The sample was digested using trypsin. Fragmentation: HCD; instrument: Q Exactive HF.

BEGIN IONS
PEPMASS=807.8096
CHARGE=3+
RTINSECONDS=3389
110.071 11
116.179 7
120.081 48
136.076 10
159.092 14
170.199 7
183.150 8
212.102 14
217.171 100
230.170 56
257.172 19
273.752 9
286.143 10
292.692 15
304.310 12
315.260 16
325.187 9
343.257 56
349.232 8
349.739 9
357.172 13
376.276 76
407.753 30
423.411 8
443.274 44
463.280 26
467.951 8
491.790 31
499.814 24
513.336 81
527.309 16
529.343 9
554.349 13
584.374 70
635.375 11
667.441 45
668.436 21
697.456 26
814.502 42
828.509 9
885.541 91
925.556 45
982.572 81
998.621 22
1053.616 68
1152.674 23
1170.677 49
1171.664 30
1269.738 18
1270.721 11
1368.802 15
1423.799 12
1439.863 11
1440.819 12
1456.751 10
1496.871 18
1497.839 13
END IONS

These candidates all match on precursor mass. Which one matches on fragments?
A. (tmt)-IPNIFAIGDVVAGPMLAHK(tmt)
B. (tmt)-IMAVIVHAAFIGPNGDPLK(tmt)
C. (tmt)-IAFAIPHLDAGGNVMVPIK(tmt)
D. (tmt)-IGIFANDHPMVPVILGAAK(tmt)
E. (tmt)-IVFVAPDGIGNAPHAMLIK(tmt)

The answer is (tmt)-IPNIFAIGDVVAGPMLAHK(tmt), option A.

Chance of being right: 99%
Ions assigned: 110.071 immonium H | 120.081 immonium F | 212.102 int. PN | 230.170 whole tag | 257.172 y2^2 | 286.143 int. IGD | 292.692 y3^2 | 315.260 a1 | 325.187 int. PNI | 343.257 b1 | 349.232 y4^2 | 376.276 y1 | 463.280 y6^2 | 491.790 y7^2 | 513.336 y2 | 527.309 y8^2 | 554.349 b3 | 584.374 y3 | 667.441 b4 | 697.456 y4 | 814.502 b5 | 828.509 y5 | 885.541 b6 | 925.556 y6 | 982.572 y7 | 998.621 b7 | 1053.616 y8 | 1152.674 y9 | 1170.677 b9 | 1269.738 b10 | 1368.802 b11 | 1423.799 y12 | 1439.863 b12 | 1496.871 b13